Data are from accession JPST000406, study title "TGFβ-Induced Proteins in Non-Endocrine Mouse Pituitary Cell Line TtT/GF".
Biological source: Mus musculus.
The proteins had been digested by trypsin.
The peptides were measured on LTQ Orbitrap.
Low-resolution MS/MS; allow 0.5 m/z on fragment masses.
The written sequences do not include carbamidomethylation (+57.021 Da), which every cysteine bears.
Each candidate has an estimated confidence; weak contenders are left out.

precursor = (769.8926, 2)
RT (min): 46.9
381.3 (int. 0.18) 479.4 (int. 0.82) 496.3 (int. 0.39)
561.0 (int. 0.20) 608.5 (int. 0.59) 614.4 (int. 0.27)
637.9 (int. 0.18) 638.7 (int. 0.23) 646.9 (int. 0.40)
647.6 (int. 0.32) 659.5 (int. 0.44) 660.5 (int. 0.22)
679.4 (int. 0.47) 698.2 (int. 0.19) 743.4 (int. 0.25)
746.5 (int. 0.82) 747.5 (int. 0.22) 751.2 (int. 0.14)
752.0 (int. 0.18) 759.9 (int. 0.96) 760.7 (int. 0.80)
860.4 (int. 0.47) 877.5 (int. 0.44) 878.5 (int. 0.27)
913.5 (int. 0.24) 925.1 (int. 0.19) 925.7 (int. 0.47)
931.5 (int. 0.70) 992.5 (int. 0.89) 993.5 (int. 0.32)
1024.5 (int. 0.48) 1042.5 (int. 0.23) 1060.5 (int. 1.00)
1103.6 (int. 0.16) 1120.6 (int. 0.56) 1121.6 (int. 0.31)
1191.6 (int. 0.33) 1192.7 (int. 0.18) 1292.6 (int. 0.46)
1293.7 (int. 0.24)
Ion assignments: y4 479.4, y5 608.5, y6 679.4, y8 925.7, y9 1024.5, b6 614.4, b8 860.4, b9 931.5, b10 1060.5, b7-H2O 743.4, b9-H2O 913.5, b10-H2O 1042.5, prec-H2O++ 760.7
Call: TGQEVVFVAEPDNK(+6)
Match confidence: probable, 90%
Competing matches: none found
Mods: a heavy SILAC label on K14
Molecular formula: C61[13C]6H105N17O24
Monoisotopic mass: 1537.7720 Da
Mass error: -0.9 ppm
Intensity explained: 42%
Cleavages seen: 5 of 13
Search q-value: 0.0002
From protein: Dolichyl-diphosphooligosaccharide--protein glycosyltransferase subunit 2 (Rpn2, Q9DBG6)
Order not shown by the fragments: T1-V5, F7-V8, P11-K14